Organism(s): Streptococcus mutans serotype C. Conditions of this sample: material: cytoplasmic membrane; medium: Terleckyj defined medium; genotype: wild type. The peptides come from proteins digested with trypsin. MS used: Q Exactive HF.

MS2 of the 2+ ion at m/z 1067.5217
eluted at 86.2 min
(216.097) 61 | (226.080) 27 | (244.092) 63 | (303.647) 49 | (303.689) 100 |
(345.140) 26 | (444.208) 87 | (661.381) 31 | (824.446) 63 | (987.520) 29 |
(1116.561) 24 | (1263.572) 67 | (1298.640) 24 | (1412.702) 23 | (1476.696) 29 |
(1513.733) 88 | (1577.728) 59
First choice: VTNEITNVM[Oxidation]EYYNSSLIK
Certainty: 0.90
Other possibilities: none in contention
Elemental formula: C93H148N22O33S
Calculated mass: 2133.0300 Da
Precursor error: -0.5 ppm
Matched intensity: 69%
Cleavages seen: 8 of 17
Protein's organism: Streptococcus mutans
Precursor neutral mass: 2133.029 Da
Peak assignments: b4 444.208, y10 1263.572, int. NE 244.092, y7 824.446, int. TN 216.097, y13 1577.728, y6 661.381, y8 987.520, y12 1476.696, int. NE-H2O 226.080, int. TNE 345.140, y9 1116.561, y12-CH4SO 1412.702